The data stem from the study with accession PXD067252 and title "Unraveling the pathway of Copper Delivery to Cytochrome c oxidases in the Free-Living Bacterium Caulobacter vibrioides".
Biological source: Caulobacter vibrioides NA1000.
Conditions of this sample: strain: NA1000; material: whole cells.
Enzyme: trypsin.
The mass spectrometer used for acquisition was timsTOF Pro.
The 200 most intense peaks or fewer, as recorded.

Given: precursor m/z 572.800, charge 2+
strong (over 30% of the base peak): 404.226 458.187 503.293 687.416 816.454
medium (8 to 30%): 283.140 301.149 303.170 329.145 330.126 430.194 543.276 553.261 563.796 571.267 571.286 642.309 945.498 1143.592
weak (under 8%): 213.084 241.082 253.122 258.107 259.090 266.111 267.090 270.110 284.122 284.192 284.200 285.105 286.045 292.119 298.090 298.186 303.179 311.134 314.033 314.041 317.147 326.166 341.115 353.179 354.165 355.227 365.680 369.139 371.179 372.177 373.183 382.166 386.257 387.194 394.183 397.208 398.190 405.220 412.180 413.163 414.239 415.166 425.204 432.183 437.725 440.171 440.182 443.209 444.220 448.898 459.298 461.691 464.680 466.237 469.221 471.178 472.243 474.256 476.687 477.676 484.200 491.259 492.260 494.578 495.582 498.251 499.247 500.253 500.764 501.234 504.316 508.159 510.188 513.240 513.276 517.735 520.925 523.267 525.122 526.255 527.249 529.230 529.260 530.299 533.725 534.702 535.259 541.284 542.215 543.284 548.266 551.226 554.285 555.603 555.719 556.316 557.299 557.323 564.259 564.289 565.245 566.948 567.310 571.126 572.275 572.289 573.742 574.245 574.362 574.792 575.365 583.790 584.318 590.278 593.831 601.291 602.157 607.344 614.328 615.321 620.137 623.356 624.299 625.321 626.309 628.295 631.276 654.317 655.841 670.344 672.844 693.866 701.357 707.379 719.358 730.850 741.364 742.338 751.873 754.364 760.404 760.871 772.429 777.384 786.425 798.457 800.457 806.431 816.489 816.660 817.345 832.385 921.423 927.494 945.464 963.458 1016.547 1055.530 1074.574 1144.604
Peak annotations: y3 = 303.179, y4 = 404.226, y5 = 503.293, y7 = 687.416, y8 = 816.454, y9 = 945.498, y10 = 1016.547, b4 = 329.145, b5 = 458.187, b7 = 642.309, y4-17 = 387.194, y6-18 = 556.316, y6-17 = 557.299, y9-18 = 927.494, b4-18 = 311.134, b5-18 = 440.182, b6-18 = 553.261, b7-18 = 624.299, a4 = 301.149, a5 = 430.194, precursor-18(2+) = 563.796, precursor-17(2+) = 564.289, int(EE-18) = 241.082, int(GAE) = 258.107, int(EE) = 259.090, int(AEE) = 330.126, int(EEI-18) = 354.165, int(EEI) = 372.177, int(AEEI) = 443.209, int(EEI) 13C = 373.183
Peptide: AGAEEIAVTGAR [near certain]
Modifications: none | Theoretical neutral mass: 1143.5884 Da | Share of listed intensity explained: 54% | Bonds covered: 7 of 11 | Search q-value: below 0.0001 | Source protein: DUF4139 domain-containing protein (CCNA_01089, A0A0H3C7A5) | Protein positions: 343-354 | Organism: Caulobacter vibrioides